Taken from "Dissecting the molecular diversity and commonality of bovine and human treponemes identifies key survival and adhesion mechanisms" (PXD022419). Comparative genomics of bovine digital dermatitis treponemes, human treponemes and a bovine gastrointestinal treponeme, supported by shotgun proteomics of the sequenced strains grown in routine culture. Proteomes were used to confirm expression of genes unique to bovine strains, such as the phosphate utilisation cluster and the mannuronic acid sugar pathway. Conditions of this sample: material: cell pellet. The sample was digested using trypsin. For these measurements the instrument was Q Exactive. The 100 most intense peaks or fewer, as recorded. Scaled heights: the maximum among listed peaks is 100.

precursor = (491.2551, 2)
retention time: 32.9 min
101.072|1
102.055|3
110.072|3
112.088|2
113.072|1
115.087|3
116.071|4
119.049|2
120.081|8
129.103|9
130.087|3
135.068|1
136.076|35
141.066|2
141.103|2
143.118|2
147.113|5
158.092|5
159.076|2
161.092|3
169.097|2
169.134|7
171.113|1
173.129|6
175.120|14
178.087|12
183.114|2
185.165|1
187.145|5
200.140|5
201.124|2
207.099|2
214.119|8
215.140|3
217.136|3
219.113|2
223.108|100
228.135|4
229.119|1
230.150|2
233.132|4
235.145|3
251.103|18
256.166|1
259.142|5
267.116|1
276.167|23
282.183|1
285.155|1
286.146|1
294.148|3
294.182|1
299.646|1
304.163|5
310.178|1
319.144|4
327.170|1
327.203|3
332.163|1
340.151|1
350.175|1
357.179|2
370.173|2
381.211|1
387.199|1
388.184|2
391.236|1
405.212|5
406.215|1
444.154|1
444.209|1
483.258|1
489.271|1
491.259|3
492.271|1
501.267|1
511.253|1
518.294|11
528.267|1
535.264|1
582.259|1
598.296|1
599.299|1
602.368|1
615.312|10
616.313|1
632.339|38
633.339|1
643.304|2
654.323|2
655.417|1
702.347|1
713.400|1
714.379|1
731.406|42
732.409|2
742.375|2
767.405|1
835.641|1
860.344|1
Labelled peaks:
y1: 175.120
y2: 276.167
y3: 405.212
y4: 518.294
y5: 632.339
y6: 731.406
b2: 251.103
b3: 350.175
y1-NH3: 158.092
y2-NH3: 259.142
y3-H2O: 387.199
y3-NH3: 388.184
y4-NH3: 501.267
y5-NH3: 615.312
y6-H2O: 713.400
y6-NH3: 714.379
b3-H2O: 332.163
a2: 223.108
precursor++: 491.259
int. NL-CO: 200.140
int. VN: 214.119
int. NL: 228.135
int. VNL: 327.203
int. NLE: 357.179
immonium E: 102.055
immonium R-NH3: 112.088
immonium Y: 136.076
y3 iso1: 406.215
y5-NH3 iso1: 616.313
y5 iso1: 633.339
y6 iso1: 732.409
Likeliest peptide: SYVNLETR, probability 99%
Modified residues: none; Explained intensity: 70%; Bond coverage: 6 of 7; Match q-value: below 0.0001; Measured neutral mass: 980.496 Da; Order not fixed by the main ion series: S1-Y2